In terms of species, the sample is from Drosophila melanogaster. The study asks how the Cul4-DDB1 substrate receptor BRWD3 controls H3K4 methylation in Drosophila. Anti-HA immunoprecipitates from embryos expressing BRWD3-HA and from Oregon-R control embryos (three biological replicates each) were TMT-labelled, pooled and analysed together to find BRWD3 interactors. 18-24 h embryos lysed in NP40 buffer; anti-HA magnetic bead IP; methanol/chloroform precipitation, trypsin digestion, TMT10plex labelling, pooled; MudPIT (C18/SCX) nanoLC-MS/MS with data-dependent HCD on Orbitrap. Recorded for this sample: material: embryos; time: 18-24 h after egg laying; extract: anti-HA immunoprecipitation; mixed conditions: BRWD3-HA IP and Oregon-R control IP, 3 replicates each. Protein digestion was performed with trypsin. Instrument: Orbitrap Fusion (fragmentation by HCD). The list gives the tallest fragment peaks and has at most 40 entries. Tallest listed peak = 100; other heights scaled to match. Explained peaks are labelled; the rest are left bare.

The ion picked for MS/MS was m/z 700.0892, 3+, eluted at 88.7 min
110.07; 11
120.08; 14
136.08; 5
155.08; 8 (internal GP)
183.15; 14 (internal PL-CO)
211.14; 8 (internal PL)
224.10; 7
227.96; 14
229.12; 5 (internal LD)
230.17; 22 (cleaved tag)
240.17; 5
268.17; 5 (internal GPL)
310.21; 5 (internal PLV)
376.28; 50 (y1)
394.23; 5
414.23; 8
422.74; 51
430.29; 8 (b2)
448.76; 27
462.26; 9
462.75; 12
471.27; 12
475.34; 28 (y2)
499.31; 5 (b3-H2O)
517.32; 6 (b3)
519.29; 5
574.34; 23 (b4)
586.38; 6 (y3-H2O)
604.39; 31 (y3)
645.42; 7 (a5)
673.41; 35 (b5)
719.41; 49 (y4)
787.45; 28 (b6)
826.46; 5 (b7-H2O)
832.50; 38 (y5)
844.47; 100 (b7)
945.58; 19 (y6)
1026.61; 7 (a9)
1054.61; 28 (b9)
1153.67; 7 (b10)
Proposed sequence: (tmt)-TVSGVNGPLVILDEVK(tmt)
Match probability: 99%
Other contenders: -
Mods: a TMT 6/10/11-plex tag on the N-terminus and a TMT 6/10/11-plex tag on K16; Molecular formula: C89[13C]8H166N20[15N]2O28; Calculated monoisotopic mass: 2097.2451 Da; Error: +0.3 ppm; Matched intensity: 75%; Backbone bonds with an ion: 13 of 15; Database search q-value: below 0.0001; From protein: V-type proton ATPase subunit B (Vha55, P31409); Location: 28-43; Protein's organism: Drosophila melanogaster; Observed mass: 2097.246 Da; Order taken from the database: T1-V2, P8-L9